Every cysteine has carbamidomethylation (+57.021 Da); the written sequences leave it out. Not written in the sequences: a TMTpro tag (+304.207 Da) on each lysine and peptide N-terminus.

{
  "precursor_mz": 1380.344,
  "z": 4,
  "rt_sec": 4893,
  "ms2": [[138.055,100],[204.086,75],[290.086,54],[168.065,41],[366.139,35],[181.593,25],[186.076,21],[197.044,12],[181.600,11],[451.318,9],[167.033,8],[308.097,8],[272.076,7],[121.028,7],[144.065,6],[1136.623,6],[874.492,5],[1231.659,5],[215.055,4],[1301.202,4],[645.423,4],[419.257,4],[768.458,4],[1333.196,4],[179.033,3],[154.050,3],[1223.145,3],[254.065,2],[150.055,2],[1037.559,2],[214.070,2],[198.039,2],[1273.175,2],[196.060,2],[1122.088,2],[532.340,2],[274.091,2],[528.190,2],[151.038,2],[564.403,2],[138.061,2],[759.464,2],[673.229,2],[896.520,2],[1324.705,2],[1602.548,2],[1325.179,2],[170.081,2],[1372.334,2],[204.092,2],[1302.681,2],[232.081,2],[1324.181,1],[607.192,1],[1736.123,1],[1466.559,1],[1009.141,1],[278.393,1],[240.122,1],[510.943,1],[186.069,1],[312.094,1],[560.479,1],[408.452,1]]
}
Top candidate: NLINDYVSNQTQGM[Oxidation]IK carrying about 3056 Da of N-glycan of unsettled composition
Conf.: fairly confident
Measured neutral mass: 5517.347 Da
Peak assignments: ox HexNAc fragment = 138.055, ox HexNAc = 204.086, ox NeuGc-H2O = 290.086, ox HexNAc-2H2O = 168.065, ox HexHexNAc = 366.139, ox HexNAc-H2O = 186.076, y1 = 451.318, ox NeuGc = 308.097, ox HexNAc fragment = 144.065, b7 = 1136.623, b5 = 874.492, Y0++ = 1231.659, b3 = 645.423, b1 = 419.257, y4 = 768.458, Y1++ = 1333.196, b6 = 1037.559, b2 = 532.340, ox NeuAc-H2O = 274.091, ox Hex2HexNAc = 528.190, y2 = 564.403, b4 = 759.464, y5 = 896.520

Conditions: Sample source (organism): Mus musculus. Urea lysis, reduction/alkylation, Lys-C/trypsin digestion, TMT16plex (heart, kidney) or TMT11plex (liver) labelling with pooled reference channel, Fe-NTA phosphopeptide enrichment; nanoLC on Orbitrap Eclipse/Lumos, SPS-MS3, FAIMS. Recorded for this sample: strain: Collaborative Cross strains (mixed in multiplex); material: heart; treatment: fasted 6 hours; extract: Fe-NTA phosphopeptide enrichment; multiplexed samples: male and female mice of 58 Collaborative Cross strains plus pooled reference. The protein sample was treated with trypsin for digestion. Fragmentation | HCD.